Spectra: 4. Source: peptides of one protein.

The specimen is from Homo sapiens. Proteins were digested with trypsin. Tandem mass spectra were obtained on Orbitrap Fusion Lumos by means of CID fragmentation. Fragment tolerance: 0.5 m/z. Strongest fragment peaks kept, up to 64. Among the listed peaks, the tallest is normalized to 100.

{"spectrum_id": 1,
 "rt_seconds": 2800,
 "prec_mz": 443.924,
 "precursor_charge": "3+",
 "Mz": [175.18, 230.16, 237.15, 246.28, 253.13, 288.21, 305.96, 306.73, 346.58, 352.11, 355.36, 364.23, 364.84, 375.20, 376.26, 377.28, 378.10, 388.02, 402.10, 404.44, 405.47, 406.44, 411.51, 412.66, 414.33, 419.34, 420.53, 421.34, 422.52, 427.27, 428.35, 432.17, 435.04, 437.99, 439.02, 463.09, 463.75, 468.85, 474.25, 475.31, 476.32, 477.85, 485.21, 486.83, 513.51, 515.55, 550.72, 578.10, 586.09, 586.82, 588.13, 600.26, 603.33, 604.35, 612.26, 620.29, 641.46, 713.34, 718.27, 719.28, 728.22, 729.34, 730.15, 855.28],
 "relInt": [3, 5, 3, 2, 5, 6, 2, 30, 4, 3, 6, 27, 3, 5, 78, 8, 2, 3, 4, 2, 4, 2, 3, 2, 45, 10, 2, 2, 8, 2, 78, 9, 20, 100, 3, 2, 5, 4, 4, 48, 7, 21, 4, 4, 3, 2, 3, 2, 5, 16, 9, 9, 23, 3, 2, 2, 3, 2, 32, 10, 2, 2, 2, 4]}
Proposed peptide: [+229.1629]-PFEDHVK[+229.1629] - 95%
Assigned peaks:
306.73,y3^2
364.23,y4^2
376.26,y1
377.28,y1+i
419.34,b5-H2O^2
428.35,b5^2
437.99,p-H2O^3
474.25,b2
475.31,y2
476.32,y2+i
477.85,b6^2
603.33,b3
604.35,b3+i
612.26,y3
718.27,b4
719.28,b4+i
855.28,b5

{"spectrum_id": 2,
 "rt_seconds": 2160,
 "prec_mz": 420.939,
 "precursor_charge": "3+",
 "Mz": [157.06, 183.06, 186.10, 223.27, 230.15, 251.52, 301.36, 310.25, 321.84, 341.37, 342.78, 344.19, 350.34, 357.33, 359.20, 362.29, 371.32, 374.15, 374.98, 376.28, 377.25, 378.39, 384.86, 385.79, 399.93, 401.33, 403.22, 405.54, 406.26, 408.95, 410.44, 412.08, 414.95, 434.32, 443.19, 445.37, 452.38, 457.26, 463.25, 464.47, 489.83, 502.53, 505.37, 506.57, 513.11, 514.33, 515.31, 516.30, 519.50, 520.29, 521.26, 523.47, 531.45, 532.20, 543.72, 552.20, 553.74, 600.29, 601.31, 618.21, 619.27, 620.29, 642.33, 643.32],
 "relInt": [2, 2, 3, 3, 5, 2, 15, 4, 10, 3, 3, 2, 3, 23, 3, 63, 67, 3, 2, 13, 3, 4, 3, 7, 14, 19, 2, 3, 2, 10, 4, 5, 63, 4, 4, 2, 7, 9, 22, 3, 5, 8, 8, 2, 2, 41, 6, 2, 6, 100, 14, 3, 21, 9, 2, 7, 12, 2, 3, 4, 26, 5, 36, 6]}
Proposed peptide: NLGK[+229.1629]VGSK[+229.1629] - 90%
Assigned peaks:
301.36,y4-H2O^2
310.25,y4^2
321.84,b4^2
359.20,y1-NH3
362.29,b5-H2O^2
371.32,b5^2
376.28,y1
377.25,y1+i
399.93,b6^2
414.95,p-H2O^3
443.19,b7^2
463.25,y2
520.29,y3
521.26,y3+i
619.27,y4
620.29,y4+i
642.33,b4
643.32,b4+i

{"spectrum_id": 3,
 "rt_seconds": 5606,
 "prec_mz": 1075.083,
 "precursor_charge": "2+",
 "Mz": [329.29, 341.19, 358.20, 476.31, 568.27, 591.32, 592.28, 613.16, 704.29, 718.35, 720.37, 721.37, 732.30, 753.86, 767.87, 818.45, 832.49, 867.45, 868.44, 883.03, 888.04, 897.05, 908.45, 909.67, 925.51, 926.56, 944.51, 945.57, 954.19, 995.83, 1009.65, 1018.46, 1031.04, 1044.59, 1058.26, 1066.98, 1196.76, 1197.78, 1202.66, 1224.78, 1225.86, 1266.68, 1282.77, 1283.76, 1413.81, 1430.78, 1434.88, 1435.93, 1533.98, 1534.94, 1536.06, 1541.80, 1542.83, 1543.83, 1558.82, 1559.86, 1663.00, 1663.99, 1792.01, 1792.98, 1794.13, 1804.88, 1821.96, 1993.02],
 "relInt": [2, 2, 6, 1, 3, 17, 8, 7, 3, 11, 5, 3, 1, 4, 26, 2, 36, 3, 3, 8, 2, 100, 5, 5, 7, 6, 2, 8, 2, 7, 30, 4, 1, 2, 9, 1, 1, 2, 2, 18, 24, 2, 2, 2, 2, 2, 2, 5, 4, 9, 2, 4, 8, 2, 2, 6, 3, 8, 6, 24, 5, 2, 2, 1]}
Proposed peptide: [+229.1629]-VFDEFK[+229.1629]PLVEEPQN - 99%
Assigned peaks:
329.29,b1
341.19,y3-NH3
358.20,y3
476.31,b2
591.32,b3
592.28,b3+i
718.35,b8^2
720.37,b4
721.37,b4+i
767.87,b9^2
867.45,b5
908.45,y8-NH3
925.51,y8
1224.78,b6
1434.88,b8
1533.98,b9
1541.80,y11-NH3
1558.82,y11
1663.00,b10
1792.01,b11

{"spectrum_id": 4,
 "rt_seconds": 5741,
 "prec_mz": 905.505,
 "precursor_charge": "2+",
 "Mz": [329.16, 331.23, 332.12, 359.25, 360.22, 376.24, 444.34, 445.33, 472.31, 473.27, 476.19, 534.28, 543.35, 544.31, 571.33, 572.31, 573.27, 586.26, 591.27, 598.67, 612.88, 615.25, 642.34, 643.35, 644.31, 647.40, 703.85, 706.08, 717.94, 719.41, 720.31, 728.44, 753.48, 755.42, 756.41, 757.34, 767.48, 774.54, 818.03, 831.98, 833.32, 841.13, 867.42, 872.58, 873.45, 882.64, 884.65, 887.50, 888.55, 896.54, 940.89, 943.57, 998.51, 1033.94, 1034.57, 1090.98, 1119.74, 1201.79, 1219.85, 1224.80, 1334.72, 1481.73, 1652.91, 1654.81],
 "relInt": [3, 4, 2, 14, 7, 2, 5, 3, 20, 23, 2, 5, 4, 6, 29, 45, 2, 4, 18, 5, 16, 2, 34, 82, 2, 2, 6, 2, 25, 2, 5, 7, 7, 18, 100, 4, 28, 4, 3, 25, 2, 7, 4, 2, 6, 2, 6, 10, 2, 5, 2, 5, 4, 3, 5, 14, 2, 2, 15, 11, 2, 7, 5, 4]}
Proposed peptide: [+229.1629]-VFDEFK[+229.1629]PLVEE - 99%
Assigned peaks:
329.16,b1
359.25,y3-NH3
376.24,y3
472.31,y6^2 or y4-NH3
586.26,y5
591.27,b3
612.88,b6^2
717.94,b8^2
720.31,b4
767.48,b9^2
831.98,b10^2
867.42,b5
896.54,p-H2O^2
943.57,y6
1090.98,y7
1201.79,y8-H2O
1219.85,y8
1224.80,b6
1334.72,y9
1481.73,y10

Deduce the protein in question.
Albumin (ALB, P02768).

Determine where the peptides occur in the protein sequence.
PFEDHVK (59-65), VFDEFKPLVEE (397-407), VFDEFKPLVEEPQN (397-410), NLGKVGSK (453-460).

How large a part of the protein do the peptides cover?
They account for 29 of the protein's 609 residues (5%).